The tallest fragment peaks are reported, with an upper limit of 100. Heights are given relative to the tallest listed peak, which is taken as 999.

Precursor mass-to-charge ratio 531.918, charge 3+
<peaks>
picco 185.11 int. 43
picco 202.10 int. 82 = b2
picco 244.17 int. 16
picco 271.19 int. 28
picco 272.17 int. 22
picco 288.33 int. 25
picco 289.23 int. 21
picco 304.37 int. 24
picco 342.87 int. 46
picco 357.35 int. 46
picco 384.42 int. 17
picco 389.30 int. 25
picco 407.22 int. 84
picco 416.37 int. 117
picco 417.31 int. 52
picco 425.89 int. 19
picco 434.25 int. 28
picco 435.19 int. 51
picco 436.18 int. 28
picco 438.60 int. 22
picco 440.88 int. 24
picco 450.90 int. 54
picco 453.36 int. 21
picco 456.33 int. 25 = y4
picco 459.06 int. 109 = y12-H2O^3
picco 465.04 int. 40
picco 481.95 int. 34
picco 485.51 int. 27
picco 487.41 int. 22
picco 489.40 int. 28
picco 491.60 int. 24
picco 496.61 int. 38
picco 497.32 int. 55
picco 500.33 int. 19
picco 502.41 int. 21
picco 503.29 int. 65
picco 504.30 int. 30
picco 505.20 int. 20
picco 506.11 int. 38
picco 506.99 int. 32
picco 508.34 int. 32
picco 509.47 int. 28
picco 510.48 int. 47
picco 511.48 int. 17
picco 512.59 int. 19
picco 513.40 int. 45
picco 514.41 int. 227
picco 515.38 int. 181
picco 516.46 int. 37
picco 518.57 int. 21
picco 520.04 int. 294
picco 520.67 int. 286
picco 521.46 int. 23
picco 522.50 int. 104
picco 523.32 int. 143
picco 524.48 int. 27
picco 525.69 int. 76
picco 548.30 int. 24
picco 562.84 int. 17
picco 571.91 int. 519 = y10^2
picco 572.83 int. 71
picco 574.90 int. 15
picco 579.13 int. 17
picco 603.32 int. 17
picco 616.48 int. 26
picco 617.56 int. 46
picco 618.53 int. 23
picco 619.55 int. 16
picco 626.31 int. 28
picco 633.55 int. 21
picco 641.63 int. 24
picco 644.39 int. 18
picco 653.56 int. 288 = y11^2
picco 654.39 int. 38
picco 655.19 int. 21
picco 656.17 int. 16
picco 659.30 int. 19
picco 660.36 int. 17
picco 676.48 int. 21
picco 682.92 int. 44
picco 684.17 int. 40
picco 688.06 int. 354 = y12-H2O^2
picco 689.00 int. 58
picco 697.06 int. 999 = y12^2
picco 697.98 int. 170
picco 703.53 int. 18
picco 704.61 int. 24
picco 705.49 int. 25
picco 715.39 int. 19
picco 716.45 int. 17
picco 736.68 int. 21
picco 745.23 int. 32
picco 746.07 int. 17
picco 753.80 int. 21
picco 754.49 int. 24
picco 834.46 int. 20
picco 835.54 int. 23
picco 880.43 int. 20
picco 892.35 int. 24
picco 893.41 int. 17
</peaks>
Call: SNSYLETDIDTAHK (0.99)
Modified residues: none | Molecular formula: C67H104N18O27 | Theoretical neutral mass: 1592.7318 Da | Explained intensity: 37% | Cleavages seen: 4 of 13 | Neutral mass: 1592.732 Da | Order not fixed by the main ion series: S1-N2, L5-D10, T11-K14

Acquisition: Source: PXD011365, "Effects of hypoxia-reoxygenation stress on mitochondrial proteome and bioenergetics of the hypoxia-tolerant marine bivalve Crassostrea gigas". Source species: Magallana gigas. Experimental condition: material: gill mitochondria; extract: phosphoprotein-enriched mitochondrial proteins. Proteolytic enzyme: trypsin. These are CID spectra. Expect fragment mass errors of up to 0.5 m/z.